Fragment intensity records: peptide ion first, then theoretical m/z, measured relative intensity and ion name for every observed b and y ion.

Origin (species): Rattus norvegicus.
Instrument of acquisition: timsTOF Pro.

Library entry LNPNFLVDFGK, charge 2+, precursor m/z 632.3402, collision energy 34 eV
351.2027: 870 <y3> / 466.2296: 999 <y4> / 565.2980: 752 <y5> / 586.2984: 761 <b5>
678.3821: 841 <y6> / 699.3824: 267 <b6> / 825.4505: 514 <y7> / 913.4778: 613 <b8>
939.4935: 455 <y8> / 1036.5463: 653 <y9> / 1150.5891: 366 <y10>

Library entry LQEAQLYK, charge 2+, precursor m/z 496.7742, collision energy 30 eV
242.1499: 543 <b2> / 310.1761: 602 <y2> / 423.2602: 404 <y3> / 442.2296: 338 <b4>
570.2882: 419 <b5> / 622.3559: 514 <y5> / 751.3985: 999 <y6> / 846.4356: 360 <b7>
879.4570: 455 <y7>

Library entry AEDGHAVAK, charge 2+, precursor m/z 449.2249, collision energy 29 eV
388.2554: 626 <y4> / 510.1943: 714 <b5> / 581.2314: 351 <b6> / 582.3358: 560 <y6>
697.3628: 505 <y7> / 751.3369: 999 <b8> / 826.4053: 889 <y8>

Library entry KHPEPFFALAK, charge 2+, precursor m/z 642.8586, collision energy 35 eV
266.1612: 915 <b2> / 492.2565: 676 <b4> / 736.3777: 676 <b6> / 793.4607: 127 <y7>
922.5033: 999 <y8> / 1019.5560: 957 <y9> / 1067.5673: 591 <b9>

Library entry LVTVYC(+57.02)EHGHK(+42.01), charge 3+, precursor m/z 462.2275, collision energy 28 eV
326.1823: 289 <y2> / 383.2037: 449 <y3> / 405.1716: 320 <y6++> / 486.7032: 395 <y7++>
520.2626: 433 <y4> / 530.2501: 390 <b9++> / 536.2375: 369 <y8++> / 586.7613: 999 <y9++>
636.2955: 433 <y10++> / 649.3052: 283 <y5> / 809.3359: 566 <y6> / 972.3992: 443 <y7>
1071.4677: 230 <y8> / 1172.5154: 320 <y9>

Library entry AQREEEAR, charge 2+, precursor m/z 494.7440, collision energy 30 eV
246.1561: 999 <y2> / 356.2041: 643 <b3> / 375.1987: 534 <y3> / 485.2467: 612 <b4>
504.2412: 418 <y4> / 614.2892: 240 <b5> / 633.2839: 410 <y5> / 743.3318: 589 <b6>
814.3690: 736 <b7>

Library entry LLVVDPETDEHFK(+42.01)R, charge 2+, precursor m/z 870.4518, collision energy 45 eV
227.1754: 979 <b2> / 326.2438: 673 <b3> / 540.3392: 495 <b5> / 629.3518: 860 <y4>
758.3944: 485 <y5> / 766.4345: 801 <b7> / 873.4213: 544 <y6> / 974.4690: 999 <y7>
1103.5116: 425 <y8> / 1200.5643: 781 <y9> / 1248.6107: 386 <b11> / 1315.5913: 376 <y10>
1414.6598: 99 <y11> / 1513.7281: 386 <y12>

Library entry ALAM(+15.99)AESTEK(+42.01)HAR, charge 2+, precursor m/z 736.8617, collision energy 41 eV
246.1561: 458 <y2> / 256.1656: 674 <b3> / 383.2150: 408 <y3> / 403.2010: 999 <b4>
474.2381: 682 <b5> / 553.3205: 558 <y4> / 603.2807: 433 <b6> / 682.3631: 649 <y5>
690.3127: 575 <b7> / 783.4108: 766 <y6> / 791.3604: 300 <b8> / 870.4428: 400 <y7>
920.4030: 166 <b9> / 999.4854: 291 <y8> / 1070.5225: 858 <y9> / 1090.5085: 383 <b10>
1217.5579: 425 <y10> / 1288.5950: 333 <y11>

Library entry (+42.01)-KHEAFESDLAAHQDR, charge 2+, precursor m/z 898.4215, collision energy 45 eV
290.1459: 451 <y2> / 308.1717: 999 <b2> / 418.2045: 400 <y3> / 437.2143: 411 <b3>
508.2514: 400 <b4> / 555.2634: 748 <y4> / 626.3005: 577 <y5> / 655.3198: 559 <b5>
697.3376: 445 <y6> / 784.3624: 599 <b6> / 810.4217: 297 <y7> / 871.3945: 388 <b7>
925.4486: 371 <y8> / 986.4214: 291 <b8> / 1012.4807: 251 <y9> / 1099.5055: 51 <b9>
1141.5232: 342 <y10> / 1170.5426: 411 <b10> / 1241.5797: 280 <b11> / 1288.5917: 617 <y11>
1359.6288: 480 <y12> / 1488.6714: 51 <y13>

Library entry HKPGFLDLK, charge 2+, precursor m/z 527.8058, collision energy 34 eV
260.1969: 440 <y2> / 266.1612: 77 <b2> / 375.2238: 859 <y3> / 488.3079: 671 <y4>
692.3978: 280 <y6> / 789.4505: 999 <y7> / 795.4148: 307 <b7> / 917.5455: 622 <y8>

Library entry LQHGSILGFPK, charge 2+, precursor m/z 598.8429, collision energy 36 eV
242.1499: 186 <b2> / 244.1656: 589 <y2> / 379.2088: 419 <b3> / 391.2340: 383 <y3>
436.2303: 105 <b4> / 448.2554: 88 <y4> / 523.2623: 448 <b5> / 561.3395: 317 <y5>
636.3464: 446 <b6> / 674.4236: 195 <y6> / 749.4305: 203 <b7> / 761.4556: 441 <y7>
806.4519: 302 <b8> / 818.4771: 996 <y8> / 953.5203: 280 <b9> / 955.5359: 999 <y9>
1050.5731: 124 <b10> / 1083.5946: 33 <y10>

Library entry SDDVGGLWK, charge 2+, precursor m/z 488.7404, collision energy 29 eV
318.0932: 643 <b3> / 333.1921: 689 <y2> / 531.2045: 390 <b6> / 560.3191: 999 <y5>
659.3875: 873 <y6> / 774.4145: 700 <y7> / 889.4414: 339 <y8>

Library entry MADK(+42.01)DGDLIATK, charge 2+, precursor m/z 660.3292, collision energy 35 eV
319.1976: 628 <y3> / 432.2816: 556 <y4> / 488.2173: 475 <b4> / 545.3657: 604 <y5>
603.2443: 443 <b5> / 660.3926: 72 <y6> / 717.4141: 491 <y7> / 775.2927: 459 <b7>
832.4411: 467 <y8> / 1001.4608: 370 <b9> / 1002.5466: 999 <y9> / 1117.5735: 314 <y10>

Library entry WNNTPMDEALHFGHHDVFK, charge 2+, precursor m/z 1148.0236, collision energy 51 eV
508.2766: 299 <y4> / 839.4159: 999 <y7> / 859.3403: 356 <b7> / 986.4843: 230 <y8>
1123.5432: 666 <y9>